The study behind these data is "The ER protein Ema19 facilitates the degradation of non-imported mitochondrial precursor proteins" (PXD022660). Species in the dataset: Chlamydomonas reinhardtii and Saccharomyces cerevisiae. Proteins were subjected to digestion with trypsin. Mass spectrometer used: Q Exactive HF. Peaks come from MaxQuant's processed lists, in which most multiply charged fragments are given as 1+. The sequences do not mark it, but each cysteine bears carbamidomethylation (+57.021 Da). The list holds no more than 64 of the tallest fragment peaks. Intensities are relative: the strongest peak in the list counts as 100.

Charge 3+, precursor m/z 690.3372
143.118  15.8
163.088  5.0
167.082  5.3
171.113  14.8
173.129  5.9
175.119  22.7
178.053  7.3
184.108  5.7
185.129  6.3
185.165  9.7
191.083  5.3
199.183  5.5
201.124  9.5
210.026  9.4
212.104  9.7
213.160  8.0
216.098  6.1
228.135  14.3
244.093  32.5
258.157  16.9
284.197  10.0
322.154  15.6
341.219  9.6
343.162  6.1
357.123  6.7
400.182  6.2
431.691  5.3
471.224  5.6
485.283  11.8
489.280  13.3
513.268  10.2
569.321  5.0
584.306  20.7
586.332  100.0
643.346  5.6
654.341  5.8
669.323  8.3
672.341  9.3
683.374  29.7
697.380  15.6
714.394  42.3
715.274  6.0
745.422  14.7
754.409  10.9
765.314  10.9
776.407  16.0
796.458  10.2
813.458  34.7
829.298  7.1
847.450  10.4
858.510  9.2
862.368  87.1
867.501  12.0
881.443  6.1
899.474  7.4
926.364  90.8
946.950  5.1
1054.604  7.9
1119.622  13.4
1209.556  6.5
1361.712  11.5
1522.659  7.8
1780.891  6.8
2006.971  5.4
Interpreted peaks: 143.12 is a2 | 171.11 is b2 | 175.12 is y1 | 258.16 is y2-CH4SO | 284.20 is b3 | 322.15 is y2 | 400.18 is int. AEQA | 683.37 is b7 | 715.27 is y5 | 765.31 is y6-CH4SO | 796.46 is b8 | 862.37 is y7-CH4SO | 867.50 is b9 | 926.36 is y7 | 1209.56 is y10-CH4SO
Assignment: AVIAEQAIAYLPNYDDM(ox)R
Probability: 99%
Modifications: oxidation on M17; Elemental formula: C91H141N23O30S; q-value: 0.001; Source protein: Pyruvate kinase 1 (CDC19, P00549); Residues: 352-369; Observed mass: 2067.990 Da; Termini: one end was not made by the enzyme